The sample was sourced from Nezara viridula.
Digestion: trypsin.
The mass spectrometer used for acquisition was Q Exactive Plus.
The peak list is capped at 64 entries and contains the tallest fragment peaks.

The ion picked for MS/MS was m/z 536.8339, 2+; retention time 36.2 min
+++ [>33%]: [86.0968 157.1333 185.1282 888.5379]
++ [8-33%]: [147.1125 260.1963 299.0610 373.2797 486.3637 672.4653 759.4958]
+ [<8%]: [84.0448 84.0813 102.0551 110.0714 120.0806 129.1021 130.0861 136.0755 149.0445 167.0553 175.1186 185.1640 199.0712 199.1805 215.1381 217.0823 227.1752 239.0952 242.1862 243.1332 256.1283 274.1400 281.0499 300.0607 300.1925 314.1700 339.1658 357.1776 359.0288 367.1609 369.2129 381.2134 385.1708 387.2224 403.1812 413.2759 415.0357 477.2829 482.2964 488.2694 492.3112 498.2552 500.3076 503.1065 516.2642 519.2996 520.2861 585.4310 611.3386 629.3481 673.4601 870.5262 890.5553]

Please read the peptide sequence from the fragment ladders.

The precursor's neutral mass is 1071.653 Da, given m/z 536.8339 and charge 2+.

y series (read from the C-terminus; start 19.018, water plus a proton):
y1 147.1125: +128.0947 = K
y2 260.1963: +113.0838 = L/I
y3 373.2797: +113.0834 = L/I
y4 486.3637: +113.0840 = L/I
y5 585.4310: +99.0673 = V
y6 672.4653: +87.0343 = S
y7 759.4958: +87.0305 = S
y8 888.5379: +129.0421 = E
From the last y ion up to MH+: 184.12 = a gap that could be A + L/I

b series | from N-terminus | start H+ (1.007):
b2 185.1282: +184.1209 = a gap that could be A + L/I
b3 314.1700: +129.0418 = E

Sequence with mass gaps: [184.1209 Da]ESSVLLLK. L stands for leucine or isoleucine, which have the same mass.

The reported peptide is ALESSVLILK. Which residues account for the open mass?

AL accounts for the 184.1209 gap (calc. 184.121).
The whole peptide comes to 1071.654 Da, against 1071.653 measured.

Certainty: 0.99
Annotated peaks:
- immonium E-18, 84.04
- immonium K-17, 84.08
- immonium L/I, 86.10
- immonium E, 102.06
- y1-18, 129.10
- y1-17, 130.09
- y1, 147.11
- a2, 157.13
- b2, 185.13
- internal ES-18, 199.07
- internal LI-28, 199.18
- internal LE-28, 215.14
- internal ES, 217.08
- internal LI, 227.18
- y2-18, 242.19
- internal LE, 243.13
- internal SSV-18, 256.13
- y2, 260.20
- internal SSV, 274.14
- internal SVL, 300.19
- b3, 314.17
- y3, 373.28
- internal SSVL, 387.22
- internal ESSV, 403.18
- internal SVLI, 413.28
- y4, 486.36
- y9-18^2, 492.31
- y5, 585.43
- y6, 672.47
- y7, 759.50
- y8-18, 870.53
- y8, 888.54